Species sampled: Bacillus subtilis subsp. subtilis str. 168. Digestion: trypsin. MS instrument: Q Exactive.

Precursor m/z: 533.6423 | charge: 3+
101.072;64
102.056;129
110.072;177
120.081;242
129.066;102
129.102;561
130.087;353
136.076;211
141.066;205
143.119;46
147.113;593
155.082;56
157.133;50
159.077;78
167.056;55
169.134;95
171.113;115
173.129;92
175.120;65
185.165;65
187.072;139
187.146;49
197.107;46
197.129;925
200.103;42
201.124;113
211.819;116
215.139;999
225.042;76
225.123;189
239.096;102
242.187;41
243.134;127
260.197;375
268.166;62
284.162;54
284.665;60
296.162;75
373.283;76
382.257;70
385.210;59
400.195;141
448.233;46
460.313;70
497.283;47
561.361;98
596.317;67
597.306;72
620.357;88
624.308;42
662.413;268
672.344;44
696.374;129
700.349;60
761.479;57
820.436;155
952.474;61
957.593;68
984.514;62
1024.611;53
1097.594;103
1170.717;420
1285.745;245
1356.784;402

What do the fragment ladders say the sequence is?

For precursor m/z 533.6423 and charge 3+: neutral mass 1597.905 Da.

For the y series, read from the C-terminus and start from water plus a proton (19.018):
y1 147.113: +128.095 = K
y2 260.197: +113.084 = L/I
y3 373.283: +113.086 = L/I
y4 460.313: +87.030 = S
y5 561.361: +101.048 = T
y6 662.413: +101.052 = T
y7 761.479: +99.066 = V
y9 957.593: +196.114 = a gap that may be P + V (this step gives no order)
y11 1170.717: +213.124 = a gap that may be G + R, or N + V (this step gives no order)
y12 1285.745: +115.028 = a gap consistent with D
y13 1356.784: +71.039 = A
From the last y ion to the intact peptide (MH+): 242.13 = a gap that may be E + L/I, or K + N (this step gives no order)

These steps get as far as [gap 242.13]A[gap 115.028][gap 213.124][gap 196.114]VTTSLLK, leaving the gaps open. L is written for L/I.

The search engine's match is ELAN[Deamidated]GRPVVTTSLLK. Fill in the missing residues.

242.13 Da is EL, whose residues add up to 242.127.
115.028 Da is N[Deamidated], whose residues add up to 115.027.
213.124 Da is GR, whose residues add up to 213.123.
196.114 Da is PV, whose residues add up to 196.121.
Calculated mass 1597.904 Da; observed 1597.905 Da.

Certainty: 95%
Assignments:
ion	m/z
a1	102.056
y1-H2O	129.102
y1-NH3	130.087
y1	147.113
internal AN[Deamidated]-CO	159.077
internal PV-CO	169.134
internal VT-CO	173.129
internal AN[Deamidated]	187.072
y3++	187.146
internal PV	197.129
internal VT	201.124
a2	215.139
b2-H2O	225.123
y2-H2O	242.187
b2	243.134
y2	260.197
b3-H2O	296.162
y3	373.283
internal AN[Deamidated]GR	400.195
y4	460.313
y5	561.361
b6-H2O	624.308
y6	662.413
y7	761.479
b8-H2O	820.436
y9	957.593
y11	1170.717
y12	1285.745
y13	1356.784